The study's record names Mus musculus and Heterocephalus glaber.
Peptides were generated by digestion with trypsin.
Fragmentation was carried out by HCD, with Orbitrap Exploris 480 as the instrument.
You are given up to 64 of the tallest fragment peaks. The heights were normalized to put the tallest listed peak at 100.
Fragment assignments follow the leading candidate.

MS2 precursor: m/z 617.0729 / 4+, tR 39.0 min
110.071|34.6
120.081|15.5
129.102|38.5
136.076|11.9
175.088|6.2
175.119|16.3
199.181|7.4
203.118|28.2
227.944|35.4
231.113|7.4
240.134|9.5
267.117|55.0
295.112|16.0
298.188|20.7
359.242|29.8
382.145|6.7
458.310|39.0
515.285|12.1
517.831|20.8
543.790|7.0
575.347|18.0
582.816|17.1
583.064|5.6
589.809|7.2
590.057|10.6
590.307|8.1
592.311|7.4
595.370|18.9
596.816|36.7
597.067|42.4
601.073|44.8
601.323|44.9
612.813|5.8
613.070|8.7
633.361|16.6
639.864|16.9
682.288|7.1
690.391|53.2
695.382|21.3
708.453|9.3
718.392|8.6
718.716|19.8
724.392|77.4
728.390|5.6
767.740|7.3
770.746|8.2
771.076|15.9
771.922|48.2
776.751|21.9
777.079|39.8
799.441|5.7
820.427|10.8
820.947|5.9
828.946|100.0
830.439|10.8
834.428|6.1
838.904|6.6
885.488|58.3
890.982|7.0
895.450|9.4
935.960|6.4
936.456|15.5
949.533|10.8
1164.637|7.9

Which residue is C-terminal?
Arginine (R).

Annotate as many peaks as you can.
y1 175.12, y3 359.24, y4 458.31, y5 595.37, y5 2+ 298.19, y6 708.45, y9 2+ 517.83, y10 2+ 575.35, y11 2+ 639.86, y12 2+ 690.39, y13 2+ 771.92, y14 2+ 828.95, y15 2+ 885.49, y16 2+ 949.53, y16 3+ 633.36, y18 3+ 695.38, y19 3+ 724.39, b2 295.11, b3 382.15, b16 2+ 935.96, y14-NH3 2+ 820.43, b2-CH4SO 231.11, a2 267.12, parent-CH4SO 4+ 601.07, parent-NH3 4+ 612.81, Imm-H 110.07, Imm-F 120.08, Imm-Y 136.08, parent-CH4SO 4+ iso1 601.32

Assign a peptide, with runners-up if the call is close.
- M[Oxidation]FSGEKINYTEDRAVLHVALR 0.99

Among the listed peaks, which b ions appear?
b2, b3 and b16.